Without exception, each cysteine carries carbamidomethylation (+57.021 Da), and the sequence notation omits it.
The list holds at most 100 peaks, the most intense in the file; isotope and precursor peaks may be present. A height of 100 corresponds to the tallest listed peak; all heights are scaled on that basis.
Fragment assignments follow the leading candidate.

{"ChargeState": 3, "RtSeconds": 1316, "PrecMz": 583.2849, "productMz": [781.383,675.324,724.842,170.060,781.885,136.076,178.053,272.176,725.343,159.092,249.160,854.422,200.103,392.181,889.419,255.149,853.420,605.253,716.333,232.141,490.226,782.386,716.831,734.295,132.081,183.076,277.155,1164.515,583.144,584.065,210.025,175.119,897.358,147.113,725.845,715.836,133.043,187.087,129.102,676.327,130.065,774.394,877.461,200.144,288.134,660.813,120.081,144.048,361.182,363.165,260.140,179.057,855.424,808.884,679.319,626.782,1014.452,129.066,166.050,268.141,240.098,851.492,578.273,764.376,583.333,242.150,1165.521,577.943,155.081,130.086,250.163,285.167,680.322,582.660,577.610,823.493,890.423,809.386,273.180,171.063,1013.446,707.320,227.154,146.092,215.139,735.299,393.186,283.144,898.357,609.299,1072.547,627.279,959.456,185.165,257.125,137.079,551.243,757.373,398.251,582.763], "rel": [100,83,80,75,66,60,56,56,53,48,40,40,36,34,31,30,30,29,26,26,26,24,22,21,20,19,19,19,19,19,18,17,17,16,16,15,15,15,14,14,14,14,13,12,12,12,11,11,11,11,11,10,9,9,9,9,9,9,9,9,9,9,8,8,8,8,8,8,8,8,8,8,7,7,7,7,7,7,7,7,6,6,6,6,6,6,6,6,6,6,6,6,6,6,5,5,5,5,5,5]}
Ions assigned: imm(Y) = 136.08, imm(Y) iso1 = 137.08, imm(W) = 159.09, y1 = 175.12, y2 = 232.14, a2 = 272.18, a2 iso1 = 273.18, y3 = 361.18, internal-IQR = 398.25, y4 = 490.23, parent-NH3³⁺ = 577.61, parent-NH3³⁺ iso1 = 577.94, parent-NH3³⁺ iso2 = 578.27, y5 = 605.25, y11²⁺ = 660.81, y12-H2O²⁺ = 715.84, y12-NH3²⁺ = 716.33, y12-NH3²⁺ iso1 = 716.83, y12²⁺ = 724.84, y12²⁺ iso1 = 725.34, y12²⁺ iso2 = 725.85, y6 = 734.30, y6 iso1 = 735.30, y13²⁺ = 781.38, y13²⁺ iso1 = 781.89, y13²⁺ iso2 = 782.39, a7 = 823.49, b7 = 851.49, y7 = 897.36, y7 iso1 = 898.36, y10 = 1164.52, y10 iso1 = 1165.52
Possible sequences:
1. WIQRPGIYEDEEGR (confident, 99%)
Formula: C77H114N22O25; Calculated mass: 1746.8325 Da; Mass error: +0.2 ppm; Bond coverage: 11 of 13; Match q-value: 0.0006; From protein: T-cell leukemia/lymphoma protein 1B (TCL1B, O95988); Position in protein: 17-30; Cleavage: one end was not made by the enzyme; Order not shown by the fragments: P5-I7

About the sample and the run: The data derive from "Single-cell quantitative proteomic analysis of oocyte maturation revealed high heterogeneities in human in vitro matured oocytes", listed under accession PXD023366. Derived from Homo sapiens. Cleaved with trypsin. Fragmentation by HCD; spectra measured on Q Exactive HF.